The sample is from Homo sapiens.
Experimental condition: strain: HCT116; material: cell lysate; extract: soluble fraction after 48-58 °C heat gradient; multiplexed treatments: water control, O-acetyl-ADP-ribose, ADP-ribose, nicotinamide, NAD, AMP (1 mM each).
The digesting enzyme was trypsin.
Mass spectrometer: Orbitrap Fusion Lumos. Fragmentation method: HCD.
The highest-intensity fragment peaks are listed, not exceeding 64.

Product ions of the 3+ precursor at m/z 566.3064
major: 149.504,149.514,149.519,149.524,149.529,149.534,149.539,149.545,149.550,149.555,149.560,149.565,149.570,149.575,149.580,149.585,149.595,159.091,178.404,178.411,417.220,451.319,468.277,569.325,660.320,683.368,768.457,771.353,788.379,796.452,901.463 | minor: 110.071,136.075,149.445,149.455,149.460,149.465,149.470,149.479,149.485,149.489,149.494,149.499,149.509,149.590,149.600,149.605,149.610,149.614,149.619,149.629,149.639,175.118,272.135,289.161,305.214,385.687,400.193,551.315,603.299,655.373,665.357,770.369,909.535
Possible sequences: {"(+304.21)-YTNLLQGWQNR": "99%"}
Intensity explained: 37%; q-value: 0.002; Source protein: Oxysterol-binding protein-related protein 10 (OSBPL10, Q9BXB5); Position in protein: 84-94; Precursor neutral mass: 1695.897 Da
Explained peaks: 175.12 -> y1, 289.16 -> y2, 417.22 -> y3, 603.30 -> y4, 660.32 -> y5, 788.38 -> y6, 901.46 -> y7, 468.28 -> b1, 569.33 -> b2, 683.37 -> b3, 796.45 -> b4, 909.54 -> b5, 272.14 -> y2-NH3, 400.19 -> y3-NH3, 771.35 -> y6-NH3, 551.32 -> b2-H2O, 665.36 -> b3-H2O, 655.37 -> a3, 768.46 -> a4, 136.08 -> imm. Y, 159.09 -> imm. W, 305.21 -> intact tag